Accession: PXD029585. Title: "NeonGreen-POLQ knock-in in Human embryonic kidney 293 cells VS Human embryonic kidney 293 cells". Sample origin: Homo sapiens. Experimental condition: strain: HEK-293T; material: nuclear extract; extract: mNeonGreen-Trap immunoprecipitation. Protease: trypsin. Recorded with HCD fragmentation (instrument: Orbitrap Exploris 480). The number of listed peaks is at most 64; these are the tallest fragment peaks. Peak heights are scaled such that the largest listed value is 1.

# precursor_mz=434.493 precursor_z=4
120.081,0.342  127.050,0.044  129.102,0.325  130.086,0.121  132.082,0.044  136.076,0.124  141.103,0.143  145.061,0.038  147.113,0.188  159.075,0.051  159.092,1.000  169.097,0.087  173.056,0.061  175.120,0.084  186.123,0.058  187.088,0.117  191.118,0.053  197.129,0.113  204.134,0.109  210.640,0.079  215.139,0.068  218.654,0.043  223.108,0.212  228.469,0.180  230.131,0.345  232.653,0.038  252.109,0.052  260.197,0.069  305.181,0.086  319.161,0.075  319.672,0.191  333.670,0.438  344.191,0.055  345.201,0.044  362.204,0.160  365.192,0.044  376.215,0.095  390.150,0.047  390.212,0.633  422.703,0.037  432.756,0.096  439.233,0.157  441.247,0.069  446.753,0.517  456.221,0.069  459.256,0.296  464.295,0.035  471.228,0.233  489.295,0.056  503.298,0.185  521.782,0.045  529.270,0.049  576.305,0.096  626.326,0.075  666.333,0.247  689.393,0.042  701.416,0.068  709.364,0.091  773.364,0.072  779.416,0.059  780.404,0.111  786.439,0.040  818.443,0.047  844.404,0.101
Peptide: VRGESHLLLVGDPGTGK
Confidence: 0.99
PTMs: none; Theoretical neutral mass: 1733.9424 Da; Matched intensity: 49%; Bonds covered: 11 of 16; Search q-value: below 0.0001; Protein: DNA helicase MCM9 (MCM9, Q9NXL9); Location: 342-358; Neutral mass: 1733.943 Da
Annotated peaks: y1 = 147.113, y2 = 204.134, y3 = 305.181, y4 = 362.204, y5 = 459.256, y5^2+ = 230.131, y16^2+ = 818.443, b5 = 529.270, b6 = 666.333, b6^2+ = 333.670, b7 = 779.416, b7^2+ = 390.212, b8^2+ = 446.753, b9^2+ = 503.298, y1-H2O = 129.102, y1-NH3 = 130.086, y2-H2O = 186.123, y4-H2O = 344.191, y5-H2O = 441.247, b2-NH3^2+ = 120.081, int GT = 159.075
Probable co-eluting peptide: DGWPAM[Oxidation]GIHGDK/3 at m/z 433.86, with b2 = 173.056, y3 = 319.161, y4 = 456.221, y6 = 626.326, y7 = 773.364